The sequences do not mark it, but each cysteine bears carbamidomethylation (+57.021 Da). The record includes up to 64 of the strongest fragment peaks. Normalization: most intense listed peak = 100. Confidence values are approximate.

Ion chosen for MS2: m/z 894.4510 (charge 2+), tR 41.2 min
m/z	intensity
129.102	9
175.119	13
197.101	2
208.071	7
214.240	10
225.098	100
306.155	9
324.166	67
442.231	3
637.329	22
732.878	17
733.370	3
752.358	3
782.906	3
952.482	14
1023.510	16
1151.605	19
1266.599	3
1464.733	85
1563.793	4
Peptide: SHVPTDKASIDSFVER 99%
Mods: none
Chemical formula: C77H122N22O27
Calculated mass: 1786.8850 Da
Precursor mass error: +1.4 ppm
Bonds covered: 7 of 15
Protein's organism: Dreissena polymorpha
Stretches of unproven order: S1-H2, P4-D6, A8-I10, S12-E15
What each peak is:
175.119 y1
637.329 y5
752.358 y6
1023.510 y9
1151.605 y10
1464.733 y13
1563.793 y14
225.098 b2
324.166 b3
306.155 b3-H2O
197.101 a2
442.231 internal-PTDK

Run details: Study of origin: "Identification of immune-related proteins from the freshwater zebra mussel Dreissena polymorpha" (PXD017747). The analysed material came from Dreissena polymorpha. The protease here was trypsin. The peptides were measured on Q Exactive HF.